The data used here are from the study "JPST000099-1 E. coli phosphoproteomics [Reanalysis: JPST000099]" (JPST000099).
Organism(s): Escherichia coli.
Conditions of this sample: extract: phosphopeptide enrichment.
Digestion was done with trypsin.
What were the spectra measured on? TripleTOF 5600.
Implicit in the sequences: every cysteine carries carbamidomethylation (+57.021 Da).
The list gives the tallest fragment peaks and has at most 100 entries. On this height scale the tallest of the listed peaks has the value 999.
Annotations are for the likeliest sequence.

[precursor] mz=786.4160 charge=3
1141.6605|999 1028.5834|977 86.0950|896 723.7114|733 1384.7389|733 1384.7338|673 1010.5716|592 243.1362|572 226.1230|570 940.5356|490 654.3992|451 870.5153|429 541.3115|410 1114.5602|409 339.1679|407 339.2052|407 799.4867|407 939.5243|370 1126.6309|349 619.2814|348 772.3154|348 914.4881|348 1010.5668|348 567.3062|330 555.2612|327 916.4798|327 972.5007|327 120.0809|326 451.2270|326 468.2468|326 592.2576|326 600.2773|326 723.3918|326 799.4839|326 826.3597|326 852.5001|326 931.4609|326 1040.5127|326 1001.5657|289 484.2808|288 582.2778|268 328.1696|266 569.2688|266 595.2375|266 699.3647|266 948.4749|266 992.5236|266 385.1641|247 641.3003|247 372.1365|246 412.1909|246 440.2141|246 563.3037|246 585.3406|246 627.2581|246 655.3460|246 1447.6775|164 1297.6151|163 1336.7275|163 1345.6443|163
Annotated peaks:
86.0950 → immonium L/I
243.1362 → y2-H2O
484.2808 → b4
585.3406 → b5
799.4839 → b7
852.5001 → b8-H2O
870.5153 → b8
939.5243 → b9-H2O
940.5356 → b9-NH3
948.4749 → b19-NH3²⁺
992.5236 → b20²⁺
1010.5668 → b10-H2O
1028.5834 → b10
1141.6605 → b11
1384.7389 → b13
Ranking:
1) RIVDTLTASALNEPSAMAAALEL (0.90)
Modifications: none | Chemical formula: C101H173N27O35S | Theoretical neutral mass: 2356.2308 Da | Error: -2.0 ppm | Matched intensity: 34% | Bonds covered: 8 of 22 | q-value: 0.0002 | Source protein: Malonyl CoA-acyl carrier protein transacylase (fabD, Q8X8I7) | Taxon: Escherichia coli | Observed mass: 2356.226 Da